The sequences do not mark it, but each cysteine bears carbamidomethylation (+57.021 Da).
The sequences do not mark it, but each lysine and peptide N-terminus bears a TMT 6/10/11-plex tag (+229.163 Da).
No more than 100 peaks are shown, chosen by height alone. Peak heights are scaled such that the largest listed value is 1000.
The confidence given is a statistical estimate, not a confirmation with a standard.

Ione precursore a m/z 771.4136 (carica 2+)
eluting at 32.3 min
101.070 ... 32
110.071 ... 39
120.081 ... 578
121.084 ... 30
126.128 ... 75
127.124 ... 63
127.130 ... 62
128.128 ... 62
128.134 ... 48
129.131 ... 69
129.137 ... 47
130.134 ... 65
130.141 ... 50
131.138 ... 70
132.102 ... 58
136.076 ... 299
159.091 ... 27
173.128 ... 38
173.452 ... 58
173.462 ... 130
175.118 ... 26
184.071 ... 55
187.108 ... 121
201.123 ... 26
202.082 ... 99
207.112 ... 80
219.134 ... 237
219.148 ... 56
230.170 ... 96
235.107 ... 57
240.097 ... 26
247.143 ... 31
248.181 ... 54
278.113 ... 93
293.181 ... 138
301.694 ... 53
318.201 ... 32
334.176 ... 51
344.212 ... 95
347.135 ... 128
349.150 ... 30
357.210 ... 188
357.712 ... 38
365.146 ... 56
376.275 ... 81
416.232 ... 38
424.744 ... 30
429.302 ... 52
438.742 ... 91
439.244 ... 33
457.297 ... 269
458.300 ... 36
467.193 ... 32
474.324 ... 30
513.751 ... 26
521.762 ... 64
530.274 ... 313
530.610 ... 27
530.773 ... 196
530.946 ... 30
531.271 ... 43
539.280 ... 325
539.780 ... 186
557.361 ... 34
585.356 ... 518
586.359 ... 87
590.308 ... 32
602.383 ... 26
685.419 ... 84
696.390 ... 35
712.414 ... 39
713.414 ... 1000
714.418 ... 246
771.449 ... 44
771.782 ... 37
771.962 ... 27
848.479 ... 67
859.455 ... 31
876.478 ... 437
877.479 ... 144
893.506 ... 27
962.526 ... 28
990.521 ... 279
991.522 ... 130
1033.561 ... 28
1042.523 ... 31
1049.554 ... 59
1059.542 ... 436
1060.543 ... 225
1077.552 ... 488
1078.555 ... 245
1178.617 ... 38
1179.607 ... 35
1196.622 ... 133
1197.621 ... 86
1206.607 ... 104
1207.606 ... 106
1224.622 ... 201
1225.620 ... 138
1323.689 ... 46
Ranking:
* NIQQYNSFVSL, probability 0.99
Modified residues: only the fixed ones
Calculated monoisotopic mass: 1540.8088 Da
Intensity explained: 76%
Bonds covered: 10 of 10
Measured neutral mass: 1540.813 Da
Cleavage: one end was not made by the enzyme
Order not shown by the fragments: none
What each peak is: 101.07 = immonium Q, 120.08 = immonium F, 121.08 = immonium F isotope, 126.13 = reporter ion, 127.12 = reporter ion, 127.13 = reporter ion, 128.13 = reporter ion, 128.13 = reporter ion, 129.13 = reporter ion, 129.14 = reporter ion, 130.13 = reporter ion, 130.14 = reporter ion, 131.14 = reporter ion, 132.10 = y1, 136.08 = immonium Y, 184.07 = NS-H2O internal, 187.11 = VS internal, 201.12 = y2-H2O, 202.08 = NS internal, 207.11 = SF-CO internal, 219.13 = y2, 219.15 = FV-CO internal, 230.17 = whole tag, 235.11 = SF internal, 247.14 = FV internal, 278.11 = YN internal, 318.20 = y3, 334.18 = SFV internal, 344.21 = b1, 347.14 = YNS-H2O internal, 349.15 = NSF internal, 365.15 = YNS internal, 429.30 = a2, 457.30 = b2, 458.30 = b2 isotope, 557.36 = a3, 585.36 = b3, 586.36 = b3 isotope, 685.42 = a4, 696.39 = b4-NH3, 713.41 = b4, 714.42 = b4 isotope, 848.48 = a5, 859.46 = b5-NH3, 876.48 = b5, 877.48 = b5 isotope, 962.53 = a6, 990.52 = b6, 991.52 = b6 isotope, 1049.55 = a7, 1059.54 = b7-H2O, 1060.54 = b7-H2O isotope, 1077.55 = b7, 1078.56 = b7 isotope, 1196.62 = a8, 1197.62 = a8 isotope, 1206.61 = b8-H2O, 1207.61 = b8-H2O isotope, 1224.62 = b8, 1225.62 = b8 isotope, 1323.69 = b9

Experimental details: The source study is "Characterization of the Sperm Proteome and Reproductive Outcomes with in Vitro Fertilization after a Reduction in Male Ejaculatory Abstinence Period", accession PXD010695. This one is from Homo sapiens. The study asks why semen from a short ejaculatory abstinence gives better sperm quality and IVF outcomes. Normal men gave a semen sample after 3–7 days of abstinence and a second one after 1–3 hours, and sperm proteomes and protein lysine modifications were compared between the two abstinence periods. The sample: material: sperm from semen; clinical group: normal. The peptides come from proteins digested with trypsin. The instrument was Orbitrap Fusion, and the fragmentation method was HCD.